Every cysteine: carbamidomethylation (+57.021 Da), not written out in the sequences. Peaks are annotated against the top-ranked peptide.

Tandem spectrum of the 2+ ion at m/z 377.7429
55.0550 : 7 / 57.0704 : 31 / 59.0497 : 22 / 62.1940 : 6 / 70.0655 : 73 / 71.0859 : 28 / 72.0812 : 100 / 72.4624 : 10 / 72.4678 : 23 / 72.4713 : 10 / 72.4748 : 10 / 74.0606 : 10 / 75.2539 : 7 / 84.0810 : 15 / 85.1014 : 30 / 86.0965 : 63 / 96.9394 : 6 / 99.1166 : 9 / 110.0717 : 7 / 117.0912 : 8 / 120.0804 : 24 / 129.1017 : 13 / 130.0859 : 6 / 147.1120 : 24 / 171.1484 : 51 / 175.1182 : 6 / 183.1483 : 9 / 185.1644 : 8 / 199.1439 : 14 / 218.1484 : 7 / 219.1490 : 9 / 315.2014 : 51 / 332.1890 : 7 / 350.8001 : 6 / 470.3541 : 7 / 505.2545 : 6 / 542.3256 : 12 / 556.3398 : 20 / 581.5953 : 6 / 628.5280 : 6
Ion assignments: y1 +K at 147.1120; y2 +A at 218.1484; y3 +P at 315.2014; y6 +AGI at 556.3398; b2 +VV at 199.1439; y1-H2O at 129.1017; y1-NH3 at 130.0859; a2 at 171.1484; imm P at 70.0655; imm V at 72.0812; imm K-NH3 at 84.0810; imm L/I at 86.0965
Match: VVAGIPAK, probability 95%
PTMs: none
Intensity explained: 57%
Bonds covered: 4 of 7
From protein: Phosphoribosylformylglycinamidine synthase subunit PurL (purL, A0A0K2G9U4)
Position in protein: 355-362
Precursor neutral mass: 753.471 Da
Residues the ladder does not order: A3-I5

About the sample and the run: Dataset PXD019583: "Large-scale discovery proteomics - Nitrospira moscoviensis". Organism(s): Nitrospira moscoviensis. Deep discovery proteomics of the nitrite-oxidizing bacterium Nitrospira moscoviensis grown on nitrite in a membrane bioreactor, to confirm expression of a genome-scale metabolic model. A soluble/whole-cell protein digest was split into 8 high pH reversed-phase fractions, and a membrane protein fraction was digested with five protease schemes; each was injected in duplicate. Experimental condition: run type: fraction series; strain: M-1; genome: NZ_CP011801.1; material: cells; medium: NOB mineral salts medium with nitrite; setting: membrane bioreactor, steady state; extract: soluble protein fraction, high pH reversed-phase fractionated; fraction: high pH fraction 5. Digestion protease: trypsin. Tandem mass spectra were obtained on Q Exactive.